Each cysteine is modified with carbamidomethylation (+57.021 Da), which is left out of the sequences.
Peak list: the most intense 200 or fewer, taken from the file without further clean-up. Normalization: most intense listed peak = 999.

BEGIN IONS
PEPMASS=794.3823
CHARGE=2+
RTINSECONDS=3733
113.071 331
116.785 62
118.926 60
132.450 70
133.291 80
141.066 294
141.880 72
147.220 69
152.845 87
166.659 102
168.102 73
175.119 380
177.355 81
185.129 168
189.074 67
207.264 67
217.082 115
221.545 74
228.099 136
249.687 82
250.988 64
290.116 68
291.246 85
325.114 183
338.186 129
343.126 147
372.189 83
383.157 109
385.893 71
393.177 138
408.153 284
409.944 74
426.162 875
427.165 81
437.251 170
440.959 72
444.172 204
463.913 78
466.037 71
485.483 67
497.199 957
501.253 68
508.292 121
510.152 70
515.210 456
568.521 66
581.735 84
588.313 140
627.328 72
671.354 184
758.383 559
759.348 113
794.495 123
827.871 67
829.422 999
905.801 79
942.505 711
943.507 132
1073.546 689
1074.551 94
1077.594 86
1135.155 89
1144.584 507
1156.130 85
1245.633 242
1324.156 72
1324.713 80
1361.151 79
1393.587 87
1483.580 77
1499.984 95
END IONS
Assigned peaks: 175.119: y1 +R, 338.186: y2 +Y, 437.251: y3 +V, 508.292: y4 +A, 671.354: y5 +Y, 758.383: y6 +S, 829.422: y7 +A, 942.505: y8 +L, 1073.546: y9 +M, 1144.584: y10 +A, 1245.633: y11 +T, 141.066: b1 +[+43.0058]-P, 228.099: b2 +S, 343.126: b3 +D, 444.172: b4 +T, 515.210: b5 +A, 325.114: b3-H2O, 426.162: b4-H2O, 497.199: b5-H2O, 113.071: a1, 185.129: int LA, 217.082: int DT, 393.177: int ASYA, 427.165: b4-H2O isotope, 943.507: y8 isotope, 1074.551: y9 isotope
Peptide matches: {"[+43.0058]-PSDTAMLASYAVYR": 0.99}
Modified residues: carbamylation on the N-terminus
Formula: C69H106N18O23S
Monoisotopic mass: 1586.7399 Da
Error: +6.4 ppm
Matched intensity: 70%
Source protein: Delta-1-pyrroline-5-carboxylate dehydrogenase, mitochondrial (ALDH4A1, P30038)
Position in protein: 234-247
Species: Homo sapiens
Residues whose order the peaks leave open: none

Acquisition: Source organism: Homo sapiens. Conditions of this sample: clinical group: histologically normal; time: adult; material: kidney; extract: basic reversed-phase peptide fractionation; method: basic reversed-phase fractionation, LTQ Orbitrap Velos; fraction: 20. The proteins underwent trypsin digestion. Precursor fragmentation: HCD.